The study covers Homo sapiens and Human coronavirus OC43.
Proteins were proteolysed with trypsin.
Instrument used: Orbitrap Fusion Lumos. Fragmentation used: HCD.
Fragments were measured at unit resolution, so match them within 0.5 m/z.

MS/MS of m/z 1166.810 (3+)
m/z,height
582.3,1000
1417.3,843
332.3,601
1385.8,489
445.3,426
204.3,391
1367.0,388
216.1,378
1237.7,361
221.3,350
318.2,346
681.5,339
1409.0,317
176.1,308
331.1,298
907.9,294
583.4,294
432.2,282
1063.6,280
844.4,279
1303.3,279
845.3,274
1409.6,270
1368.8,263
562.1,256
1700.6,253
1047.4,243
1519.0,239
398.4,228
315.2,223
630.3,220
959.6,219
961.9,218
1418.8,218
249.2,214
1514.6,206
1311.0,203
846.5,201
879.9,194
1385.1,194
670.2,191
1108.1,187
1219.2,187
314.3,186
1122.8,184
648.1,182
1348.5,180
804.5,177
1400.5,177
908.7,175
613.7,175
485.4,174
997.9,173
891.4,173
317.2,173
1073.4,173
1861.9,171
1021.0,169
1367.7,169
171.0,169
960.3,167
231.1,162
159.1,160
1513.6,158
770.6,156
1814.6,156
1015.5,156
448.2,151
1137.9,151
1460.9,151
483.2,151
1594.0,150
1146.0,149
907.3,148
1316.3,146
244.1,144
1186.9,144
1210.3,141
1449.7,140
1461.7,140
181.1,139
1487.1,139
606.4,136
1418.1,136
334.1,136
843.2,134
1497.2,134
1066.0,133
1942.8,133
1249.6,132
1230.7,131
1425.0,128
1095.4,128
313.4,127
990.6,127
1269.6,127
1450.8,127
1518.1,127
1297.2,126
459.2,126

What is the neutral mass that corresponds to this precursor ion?
Neutral mass = 3 × (m/z − 1.00728) = 3497.408 Da.

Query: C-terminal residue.
Lysine (K)

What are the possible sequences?
FTSQDSPDGQYENSEGGWM(+15.99)EDYDYVHLQGK 99%

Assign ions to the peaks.
- y5, 582.3
- y24 2+, 1417.3
- y3, 332.3
- y4, 445.3
- y2, 204.3
- y11, 1367.0
- y10, 1237.7
- a2, 221.3
- b3-H2O, 318.2
- y6, 681.5
- y5 13C, 583.4
- b10 or y18-H2O 2+, 1063.6
- y7, 844.4
- b24 2+, 1409.6
- y23 2+, 1368.8
- y9 2+, 562.1
- y8, 959.6
- b2, 249.2
- y22 2+, 1311.0
- y3-H2O, 314.3
- y9 or b20-H2O 2+, 1122.8
- imm(W), 159.1
- y17 2+, 1015.5
- y25 2+, 1460.9
- y16, 1942.8

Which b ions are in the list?
b2 and b24.

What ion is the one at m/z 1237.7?
Peak m/z 1237.7 -> y10: the last 10 residues (DYDYVHLQGK), charge 1+.

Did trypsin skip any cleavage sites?
Zero missed sites.

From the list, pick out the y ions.
y2, y3, y4, y5, y6, y7, y8, y9, y10, y11, y16, y17, y22, y23, y24 and y25.